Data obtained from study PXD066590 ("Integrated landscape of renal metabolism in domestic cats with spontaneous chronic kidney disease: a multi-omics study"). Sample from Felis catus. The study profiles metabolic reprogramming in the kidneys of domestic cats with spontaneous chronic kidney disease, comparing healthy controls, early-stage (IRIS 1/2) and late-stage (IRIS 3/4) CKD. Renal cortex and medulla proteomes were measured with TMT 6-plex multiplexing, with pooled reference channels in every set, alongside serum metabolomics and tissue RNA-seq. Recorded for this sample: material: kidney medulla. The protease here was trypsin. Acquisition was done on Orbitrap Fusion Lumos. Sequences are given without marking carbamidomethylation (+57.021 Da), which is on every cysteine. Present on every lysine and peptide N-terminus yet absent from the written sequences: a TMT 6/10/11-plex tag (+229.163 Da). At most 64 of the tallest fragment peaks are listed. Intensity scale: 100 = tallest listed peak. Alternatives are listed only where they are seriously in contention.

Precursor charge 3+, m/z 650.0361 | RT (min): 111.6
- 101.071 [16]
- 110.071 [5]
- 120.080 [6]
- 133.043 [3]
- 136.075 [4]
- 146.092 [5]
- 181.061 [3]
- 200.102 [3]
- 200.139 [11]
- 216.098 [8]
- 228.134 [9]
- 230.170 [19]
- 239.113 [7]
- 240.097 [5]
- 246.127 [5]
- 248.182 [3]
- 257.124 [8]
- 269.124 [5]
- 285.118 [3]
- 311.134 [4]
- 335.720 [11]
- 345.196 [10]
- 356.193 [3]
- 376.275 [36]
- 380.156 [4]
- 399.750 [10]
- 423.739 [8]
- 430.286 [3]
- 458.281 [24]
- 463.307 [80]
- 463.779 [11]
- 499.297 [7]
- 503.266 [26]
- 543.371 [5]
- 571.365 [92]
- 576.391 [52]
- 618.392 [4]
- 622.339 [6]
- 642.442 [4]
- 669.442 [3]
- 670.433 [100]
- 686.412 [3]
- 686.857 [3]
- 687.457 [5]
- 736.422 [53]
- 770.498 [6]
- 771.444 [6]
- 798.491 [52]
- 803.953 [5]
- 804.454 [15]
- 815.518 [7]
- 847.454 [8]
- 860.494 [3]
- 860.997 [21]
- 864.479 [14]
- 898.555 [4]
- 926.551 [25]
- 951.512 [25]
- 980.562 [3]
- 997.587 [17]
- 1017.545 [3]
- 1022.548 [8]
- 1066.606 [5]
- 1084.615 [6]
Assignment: DLLVQQASQCLSK
Probability: 99%
Mods: only the fixed ones
Monoisotopic mass: 1947.0865 Da
From protein: Uncharacterized protein (HNRNPUL2, A0ABI7YLJ9)
Taxon: Felis catus
Observed mass: 1947.086 Da
Residues whose order the peaks leave open: none
Annotation: b4 670.43, b3 571.37, y2 463.31, y4 736.42, b5 798.49, y3 576.39, y1 376.28, y7-NH3++ 503.27, y6 951.51, b6 926.55, b2 458.28, tag ion 230.17, b7 997.59, immonium Q 101.07, y5 864.48, internal-VQ-CO 200.14, b1 345.20, internal-VQ 228.13, y7 1022.55, internal-QQ 257.12, internal-SQ 216.10, y5-NH3 847.45, y5-H2O++ 423.74, b8 1084.62, a5 770.50, b8-H2O 1066.61, a3 543.37, a4 642.44, a6 898.56, immonium C(cam) 133.04, a2 430.29, internal-VQQ 356.19, b7-NH3 980.56, internal-QA 200.10